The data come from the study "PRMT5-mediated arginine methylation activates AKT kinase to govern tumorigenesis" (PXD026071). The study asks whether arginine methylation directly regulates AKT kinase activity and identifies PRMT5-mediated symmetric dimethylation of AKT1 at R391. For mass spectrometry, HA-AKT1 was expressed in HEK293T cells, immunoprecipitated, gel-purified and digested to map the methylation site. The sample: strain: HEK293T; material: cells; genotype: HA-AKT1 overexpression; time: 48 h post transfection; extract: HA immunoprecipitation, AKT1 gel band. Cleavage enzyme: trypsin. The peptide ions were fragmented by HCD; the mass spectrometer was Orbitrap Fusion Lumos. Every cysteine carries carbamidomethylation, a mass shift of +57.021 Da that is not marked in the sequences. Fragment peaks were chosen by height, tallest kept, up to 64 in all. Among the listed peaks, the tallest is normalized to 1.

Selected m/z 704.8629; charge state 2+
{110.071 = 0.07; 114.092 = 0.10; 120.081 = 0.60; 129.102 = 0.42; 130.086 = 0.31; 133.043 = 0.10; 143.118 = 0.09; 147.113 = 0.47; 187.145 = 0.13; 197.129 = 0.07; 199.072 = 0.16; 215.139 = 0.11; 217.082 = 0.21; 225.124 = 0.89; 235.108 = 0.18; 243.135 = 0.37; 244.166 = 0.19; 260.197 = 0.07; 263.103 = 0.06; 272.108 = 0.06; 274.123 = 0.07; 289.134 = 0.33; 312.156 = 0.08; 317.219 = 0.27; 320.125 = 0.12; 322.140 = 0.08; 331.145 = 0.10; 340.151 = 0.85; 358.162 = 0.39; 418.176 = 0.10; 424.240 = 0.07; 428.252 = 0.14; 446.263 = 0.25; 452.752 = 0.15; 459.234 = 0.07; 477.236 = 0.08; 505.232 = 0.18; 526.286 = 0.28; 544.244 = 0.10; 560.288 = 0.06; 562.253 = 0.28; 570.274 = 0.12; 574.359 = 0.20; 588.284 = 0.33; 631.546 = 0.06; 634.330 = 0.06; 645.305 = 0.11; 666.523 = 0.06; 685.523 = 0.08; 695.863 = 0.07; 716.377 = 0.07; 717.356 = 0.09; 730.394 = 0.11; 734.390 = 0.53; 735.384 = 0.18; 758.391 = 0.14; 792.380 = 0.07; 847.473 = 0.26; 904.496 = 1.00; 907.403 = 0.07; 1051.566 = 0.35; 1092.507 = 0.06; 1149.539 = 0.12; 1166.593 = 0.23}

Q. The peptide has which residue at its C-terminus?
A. The residue is lysine (K).

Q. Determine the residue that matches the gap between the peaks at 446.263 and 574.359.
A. A gap of 128.096 fits lysine (K), residue mass 128.095.

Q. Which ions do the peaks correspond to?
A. 147.113 is y1 | 260.197 is y2 | 317.219 is y3 | 446.263 is y4 | 574.359 is y5 | 734.390 is y6 | 847.473 is y7 | 424.240 is y7(2+) | 904.496 is y8 | 452.752 is y8(2+) | 1051.566 is y9 | 526.286 is y9(2+) | 1166.593 is y10 | 634.330 is y11(2+) | 243.135 is b2 | 358.162 is b3 | 505.232 is b4 | 562.253 is b5 | 1092.507 is b9 | 1149.539 is b10 | 129.102 is y1-18 | 130.086 is y1-17 | 428.252 is y4-18 | 716.377 is y6-18 | 717.356 is y6-17 | 225.124 is b2-18 | 340.151 is b3-18 | 544.244 is b5-18 | 114.092 is a1 | 215.139 is a2 | 477.236 is a4 | 695.863 is precursor-18(2+) | 199.072 is int TD-18 | 217.082 is int TD | 235.108 is int DF-28 | 263.103 is int DF | 274.123 is int LC | 289.134 is int CK | 320.125 is int DFG | 331.145 is int GLC | 418.176 is int CKE | 120.081 is immonium F | 133.043 is immonium C(cam)

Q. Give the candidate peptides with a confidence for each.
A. (+27.99)-ITDFGLCKEGIK (90%)

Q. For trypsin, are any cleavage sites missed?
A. 1 (after K8).

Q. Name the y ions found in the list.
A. y1, y2, y3, y4, y5, y6, y7, y8, y9, y10 and y11.